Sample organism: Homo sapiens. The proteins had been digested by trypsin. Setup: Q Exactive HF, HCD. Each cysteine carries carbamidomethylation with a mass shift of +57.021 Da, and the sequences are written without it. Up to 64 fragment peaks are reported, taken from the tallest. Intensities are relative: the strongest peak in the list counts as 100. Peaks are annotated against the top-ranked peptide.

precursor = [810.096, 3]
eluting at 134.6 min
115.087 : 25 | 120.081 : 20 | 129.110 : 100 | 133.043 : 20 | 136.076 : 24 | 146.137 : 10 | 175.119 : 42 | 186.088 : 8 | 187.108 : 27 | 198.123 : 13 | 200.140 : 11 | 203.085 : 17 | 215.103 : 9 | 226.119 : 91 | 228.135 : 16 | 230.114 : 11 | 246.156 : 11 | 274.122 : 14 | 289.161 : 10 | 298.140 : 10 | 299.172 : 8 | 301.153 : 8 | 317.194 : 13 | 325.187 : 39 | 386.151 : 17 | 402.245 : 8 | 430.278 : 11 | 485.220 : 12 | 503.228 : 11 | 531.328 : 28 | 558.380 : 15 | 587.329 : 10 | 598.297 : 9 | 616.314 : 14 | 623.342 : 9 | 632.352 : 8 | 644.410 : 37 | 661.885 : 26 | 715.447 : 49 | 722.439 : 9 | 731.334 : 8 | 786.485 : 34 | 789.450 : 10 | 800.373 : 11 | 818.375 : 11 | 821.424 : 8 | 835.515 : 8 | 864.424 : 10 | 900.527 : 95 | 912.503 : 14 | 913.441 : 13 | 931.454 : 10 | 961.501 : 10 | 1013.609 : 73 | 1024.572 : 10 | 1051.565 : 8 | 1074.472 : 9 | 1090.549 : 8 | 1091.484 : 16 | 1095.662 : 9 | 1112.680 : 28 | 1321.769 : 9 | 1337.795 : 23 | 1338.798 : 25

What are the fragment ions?
- 133.043: imm C(cam)
- 175.119: y1
- 186.088: int NA
- 198.123: int PQ-CO
- 200.140: int QV-CO
- 203.085: b2
- 226.119: int PQ
- 228.135: int QV
- 230.114: int TQ
- 246.156: y2
- 274.122: b3
- 299.172: int INA
- 301.153: int ATQ
- 317.194: y3
- 325.187: int PQV
- 386.151: int CPQ
- 430.278: y4
- 485.220: b5-H2O
- 503.228: b5
- 531.328: y5
- 598.297: b6-H2O
- 616.314: b6
- 644.410: y6
- 715.447: y7
- 731.334: b7
- 786.485: y8
- 818.375: b8
- 900.527: y9
- 913.441: b9-H2O
- 931.454: b9
- 1013.609: y10
- 1091.484: b10
- 1095.662: y11-NH3
- 1112.680: y11
- 1337.795: y13
- 1338.798: y13+i

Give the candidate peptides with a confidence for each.
- MAATQIDSLCPQVINAALTLAAR, probability 0.99

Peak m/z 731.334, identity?
m/z 731.334 is assigned as b7, that is, the first 7 residues (MAATQID), charge 1+.

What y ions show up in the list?
y1, y2, y3, y4, y5, y6, y7, y8, y9, y10, y11 and y13.